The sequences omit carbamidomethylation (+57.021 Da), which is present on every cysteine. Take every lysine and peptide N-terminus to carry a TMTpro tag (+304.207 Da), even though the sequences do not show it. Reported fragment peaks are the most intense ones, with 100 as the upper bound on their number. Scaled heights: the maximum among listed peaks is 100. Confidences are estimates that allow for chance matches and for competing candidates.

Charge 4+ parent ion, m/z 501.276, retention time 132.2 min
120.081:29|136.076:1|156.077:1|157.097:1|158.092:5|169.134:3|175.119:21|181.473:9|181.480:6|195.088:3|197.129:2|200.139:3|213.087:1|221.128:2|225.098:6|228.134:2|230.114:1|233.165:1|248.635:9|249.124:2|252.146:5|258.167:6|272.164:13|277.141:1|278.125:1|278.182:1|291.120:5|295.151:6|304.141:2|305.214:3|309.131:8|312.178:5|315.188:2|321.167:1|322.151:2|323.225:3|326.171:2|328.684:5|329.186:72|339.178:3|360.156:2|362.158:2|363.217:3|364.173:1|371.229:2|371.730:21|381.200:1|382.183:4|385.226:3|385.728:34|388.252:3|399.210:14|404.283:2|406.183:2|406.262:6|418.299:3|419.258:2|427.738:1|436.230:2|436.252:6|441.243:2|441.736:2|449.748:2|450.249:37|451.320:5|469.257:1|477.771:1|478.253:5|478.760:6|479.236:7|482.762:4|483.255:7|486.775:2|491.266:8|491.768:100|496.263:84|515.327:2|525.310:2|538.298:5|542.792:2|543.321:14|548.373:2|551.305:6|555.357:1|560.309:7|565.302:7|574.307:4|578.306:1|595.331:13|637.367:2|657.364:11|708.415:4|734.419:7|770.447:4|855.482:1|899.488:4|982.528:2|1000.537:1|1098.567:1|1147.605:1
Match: THNIETFFIVPSHR
Conf.: 0.99
Modifications: only the fixed ones | Elemental formula: C86[13C]7H141N23[15N]2O24 | Theoretical neutral mass: 2001.0757 Da | Share of listed intensity explained: 74% | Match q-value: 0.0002 | Observed mass: 2001.075 Da | Order not fixed by the main ion series: none
Peak labels:
* 120.081 = F immonium
* 158.092 = y1-NH3
* 169.134 = int. VP-CO
* 175.119 = y1
* 197.129 = int. VP
* 200.139 = int. NI-CO
* 221.128 = int. TF-CO
* 225.098 = int. SH
* 228.134 = int. NI
* 248.635 = y4 2+
* 249.124 = int. TF
* 272.164 = b2 2+
* 295.151 = y2-NH3
* 304.141 = int. PSH-H2O
* 305.214 = tag ion
* 312.178 = y2
* 322.151 = int. PSH
* 329.186 = b3 2+
* 381.200 = y3-H2O
* 382.183 = y3-NH3
* 385.728 = b4 2+
* 399.210 = y3
* 406.262 = b1
* 441.243 = b5-H2O 2+
* 441.736 = b5-NH3 2+
* 450.249 = b5 2+
* 478.253 = y4-H2O
* 479.236 = y4-NH3
* 491.768 = b6-H2O 2+
* 496.263 = y4
* 515.327 = a2
* 525.310 = b2-H2O
* 543.321 = b2
* 565.302 = b7-H2O 2+
* 574.307 = b7 2+
* 578.306 = y5-NH3
* 595.331 = y5
* 657.364 = b3
* 708.415 = y6
* 770.447 = b4
* 855.482 = y7
* 899.488 = b5
* 982.528 = b6-H2O
* 1000.537 = b6
* 1147.605 = b7

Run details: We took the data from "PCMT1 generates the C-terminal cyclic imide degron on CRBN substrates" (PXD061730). Species listed for the study: Homo sapiens and Mus musculus. Sample details: run type: fraction series; material: hippocampus; tmt channels: wild type and Crbn knockout mice (4 each); fraction: 4. enzyme=trypsin. MS/MS on Orbitrap Eclipse, fragmentation by HCD.